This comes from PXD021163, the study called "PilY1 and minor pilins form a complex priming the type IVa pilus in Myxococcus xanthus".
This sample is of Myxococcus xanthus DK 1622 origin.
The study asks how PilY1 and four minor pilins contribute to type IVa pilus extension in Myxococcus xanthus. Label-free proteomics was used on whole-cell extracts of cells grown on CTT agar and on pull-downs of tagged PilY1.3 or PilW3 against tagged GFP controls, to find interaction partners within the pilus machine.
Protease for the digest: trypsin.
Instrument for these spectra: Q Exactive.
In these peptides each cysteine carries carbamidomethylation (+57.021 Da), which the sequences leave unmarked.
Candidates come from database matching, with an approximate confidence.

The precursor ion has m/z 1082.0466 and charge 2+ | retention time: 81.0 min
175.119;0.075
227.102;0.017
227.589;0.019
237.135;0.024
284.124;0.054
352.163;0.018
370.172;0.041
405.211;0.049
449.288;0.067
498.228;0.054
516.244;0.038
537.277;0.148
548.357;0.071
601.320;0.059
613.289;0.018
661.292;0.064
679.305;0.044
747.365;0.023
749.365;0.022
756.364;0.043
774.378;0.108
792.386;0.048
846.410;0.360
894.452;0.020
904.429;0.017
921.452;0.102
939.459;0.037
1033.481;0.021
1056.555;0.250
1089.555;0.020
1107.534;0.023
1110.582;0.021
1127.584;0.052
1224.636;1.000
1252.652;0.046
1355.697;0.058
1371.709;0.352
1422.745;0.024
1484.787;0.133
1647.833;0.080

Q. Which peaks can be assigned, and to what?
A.
  175.119 y1
  537.277 y4
  749.365 y6
  846.410 y7
  1056.555 y9
  1127.584 y10
  1224.636 y11
  1371.709 y12
  1484.787 y13
  1647.833 y14
  516.244 b6
  679.305 b7
  792.386 b8
  939.459 b9
  1107.534 b11
  370.172 b5-18
  498.228 b6-18
  661.292 b7-18
  774.378 b8-18
  921.452 b9-18
  405.211 int. QYL

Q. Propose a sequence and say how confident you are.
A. AGTGTQYLFPAPLPPDQYAR, probability 99%

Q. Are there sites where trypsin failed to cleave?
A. No site was missed.